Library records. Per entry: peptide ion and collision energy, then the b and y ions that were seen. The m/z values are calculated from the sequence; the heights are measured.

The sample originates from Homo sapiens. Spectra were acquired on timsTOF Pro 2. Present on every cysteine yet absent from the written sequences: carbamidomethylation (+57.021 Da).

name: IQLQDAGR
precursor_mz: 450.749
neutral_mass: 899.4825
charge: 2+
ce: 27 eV
peak_list:
  - [242.150, 0.56, "b2"]
  - [303.178, 0.34, "y3"]
  - [418.204, 0.57, "y4"]
  - [546.263, 0.35, "y5"]
  - [598.320, 0.57, "b5"]
  - [659.347, 1.00, "y6"]
  - [787.406, 0.38, "y7"]

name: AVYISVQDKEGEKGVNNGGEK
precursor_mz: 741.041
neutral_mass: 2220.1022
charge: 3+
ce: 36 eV
peak_list:
  - [334.176, 0.55, "b3"]
  - [390.198, 0.66, "y4"]
  - [447.260, 0.29, "b4"]
  - [504.241, 0.29, "y5"]
  - [516.259, 0.40, "y10^2+"]
  - [544.770, 0.59, "y11^2+"]
  - [717.353, 0.74, "y7"]
  - [730.852, 0.53, "y14^2+"]
  - [774.374, 0.25, "y8"]
  - [794.882, 0.53, "y15^2+"]
  - [844.416, 0.35, "y16^2+"]
  - [876.446, 0.19, "b8"]
  - [887.932, 1.00, "y17^2+"]
  - [944.474, 0.58, "y18^2+"]
  - [944.974, 0.63, "b18^2+"]
  - [1026.006, 0.37, "y19^2+"]
  - [1217.576, 0.44, "y12"]
  - [1588.756, 0.16, "y15"]

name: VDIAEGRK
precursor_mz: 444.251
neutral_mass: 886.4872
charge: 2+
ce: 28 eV
peak_list:
  - [360.235, 0.94, "y3"]
  - [489.278, 0.48, "y4"]
  - [560.315, 0.95, "y5"]
  - [585.288, 0.30, "b6"]
  - [673.399, 0.29, "y6"]
  - [741.389, 0.41, "b7"]
  - [788.426, 1.00, "y7"]

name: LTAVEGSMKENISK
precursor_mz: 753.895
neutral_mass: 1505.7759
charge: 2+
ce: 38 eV
peak_list:
  - [286.176, 0.83, "b3"]
  - [385.245, 0.75, "b4"]
  - [461.272, 0.41, "y4"]
  - [514.287, 0.69, "b5"]
  - [590.314, 0.42, "y5"]
  - [789.381, 0.73, "b8"]
  - [849.450, 0.62, "y7"]
  - [917.476, 0.47, "b9"]
  - [936.482, 0.33, "y8"]
  - [993.503, 0.70, "y9"]
  - [1046.519, 1.00, "b10"]
  - [1122.546, 0.57, "y10"]
  - [1160.562, 0.62, "b11"]
  - [1221.614, 0.47, "y11"]
  - [1273.646, 0.68, "b12"]
  - [1292.651, 0.37, "y12"]
  - [1360.678, 0.43, "b13"]

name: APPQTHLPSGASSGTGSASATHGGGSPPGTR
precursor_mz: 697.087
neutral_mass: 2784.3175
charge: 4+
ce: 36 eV
peak_list:
  - [430.241, 0.53, "y4"]
  - [495.256, 0.63, "b5"]
  - [527.294, 0.39, "y5"]
  - [591.286, 0.49, "y13^2+"]
  - [670.321, 0.76, "y15^2+"]
  - [695.341, 1.00, "b15^2+"]
  - [698.832, 0.74, "y16^2+"]
  - [728.369, 0.35, "y8"]
  - [745.399, 0.43, "b7"]
  - [749.356, 0.77, "y17^2+"]
  - [785.390, 0.46, "y9"]
  - [821.382, 0.46, "y19^2+"]
  - [864.898, 0.42, "y20^2+"]
  - [922.449, 0.45, "y10"]
  - [972.444, 0.45, "y23^2+"]
  - [986.505, 0.21, "b10"]
  - [1020.970, 0.73, "y24^2+"]
  - [1057.542, 0.27, "b11"]
  - [1094.534, 0.49, "y12"]
  - [1181.566, 0.34, "y13"]

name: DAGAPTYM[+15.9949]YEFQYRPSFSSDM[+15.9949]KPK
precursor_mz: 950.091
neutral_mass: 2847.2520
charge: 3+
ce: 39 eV
peak_list:
  - [244.093, 0.64, "b3"]
  - [315.130, 0.67, "b4"]
  - [519.296, 0.45, "y4"]
  - [648.324, 1.00, "y11^2+"]
  - [823.329, 0.38, "b8"]
  - [1013.472, 0.66, "y16^2+"]
  - [1086.990, 0.71, "y17^2+"]
  - [1168.522, 0.48, "y18^2+"]
  - [1219.046, 0.34, "y19^2+"]
  - [1262.503, 0.43, "b11"]
  - [1267.572, 0.49, "y20^2+"]

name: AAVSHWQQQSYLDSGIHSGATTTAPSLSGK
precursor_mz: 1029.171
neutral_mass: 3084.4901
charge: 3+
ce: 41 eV
peak_list:
  - [466.241, 0.77, "b5"]
  - [588.335, 0.73, "y6"]
  - [659.372, 0.72, "y7"]
  - [786.405, 0.60, "y17^2+"]
  - [1113.022, 1.00, "b21^2+"]
  - [1601.734, 0.33, "b14"]

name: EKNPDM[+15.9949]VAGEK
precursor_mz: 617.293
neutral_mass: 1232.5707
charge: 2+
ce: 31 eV
peak_list:
  - [258.145, 0.88, "b2"]
  - [333.177, 1.00, "y3"]
  - [372.188, 0.77, "b3"]
  - [404.214, 0.63, "y4"]
  - [650.318, 0.68, "y6"]
  - [765.345, 0.56, "y7"]
  - [862.398, 0.94, "y8"]
  - [976.440, 0.76, "y9"]

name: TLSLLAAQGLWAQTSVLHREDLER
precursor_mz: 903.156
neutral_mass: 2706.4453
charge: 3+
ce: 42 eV
peak_list:
  - [215.139, 0.36, "b2"]
  - [302.171, 0.27, "b3"]
  - [415.255, 0.25, "b4"]
  - [417.246, 0.15, "y3"]
  - [528.339, 0.15, "b5"]
  - [532.273, 0.39, "y4"]
  - [599.376, 0.36, "b6"]
  - [627.333, 0.42, "y10^2+"]
  - [670.413, 0.13, "b7"]
  - [741.887, 0.39, "y12^2+"]
  - [777.405, 0.35, "y13^2+"]
  - [798.472, 0.17, "b8"]
  - [817.416, 0.42, "y6"]
  - [855.493, 0.27, "b9"]
  - [870.445, 0.34, "y14^2+"]
  - [926.987, 0.42, "y15^2+"]
  - [955.498, 0.47, "y16^2+"]
  - [968.578, 0.23, "b10"]
  - [1019.527, 0.48, "y17^2+"]
  - [1055.045, 0.67, "y18^2+"]
  - [1090.564, 1.00, "y19^2+"]
  - [1147.106, 0.72, "y20^2+"]
  - [1154.657, 0.13, "b11"]
  - [1203.648, 0.35, "y21^2+"]
  - [1247.164, 0.32, "y22^2+"]

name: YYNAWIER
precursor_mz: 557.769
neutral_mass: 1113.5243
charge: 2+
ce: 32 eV
peak_list:
  - [441.177, 0.33, "b3"]
  - [512.214, 0.52, "b4"]
  - [603.325, 0.35, "y4"]
  - [674.362, 0.49, "y5"]
  - [698.293, 0.58, "b5"]
  - [788.405, 1.00, "y6"]
  - [940.420, 0.40, "b7"]

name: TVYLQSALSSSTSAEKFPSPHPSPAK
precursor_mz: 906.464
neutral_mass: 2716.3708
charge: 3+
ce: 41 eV
peak_list:
  - [605.329, 1.00, "b5"]
  - [900.954, 0.88, "b17^2+"]
  - [977.997, 0.95, "y19^2+"]
  - [1057.032, 0.44, "y21^2+"]
  - [1064.552, 0.65, "y10"]
  - [1121.061, 0.79, "y22^2+"]
  - [1177.603, 0.14, "y23^2+"]
  - [1238.626, 0.35, "b12"]
  - [1259.135, 0.56, "y24^2+"]

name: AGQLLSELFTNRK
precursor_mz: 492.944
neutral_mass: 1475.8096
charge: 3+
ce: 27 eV
peak_list:
  - [257.124, 0.54, "b3"]
  - [389.732, 0.72, "y6^2+"]
  - [454.253, 0.68, "y7^2+"]
  - [497.769, 0.55, "y8^2+"]
  - [518.305, 0.82, "y4"]
  - [554.311, 0.97, "y9^2+"]
  - [610.854, 1.00, "y10^2+"]
  - [665.373, 0.27, "y5"]
  - [665.859, 0.52, "b12^2+"]
  - [674.883, 0.58, "y11^2+"]
  - [703.394, 0.90, "y12^2+"]
  - [778.457, 0.47, "y6"]
  - [907.500, 0.44, "y7"]
  - [994.532, 0.26, "y8"]
  - [1107.616, 0.23, "y9"]
  - [1220.700, 0.14, "y10"]

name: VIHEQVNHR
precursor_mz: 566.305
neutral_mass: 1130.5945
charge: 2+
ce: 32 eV
peak_list:
  - [350.219, 0.78, "b3"]
  - [607.320, 0.96, "b5"]
  - [653.348, 0.54, "y5"]
  - [706.388, 0.99, "b6"]
  - [782.390, 0.46, "y6"]
  - [919.449, 1.00, "y7"]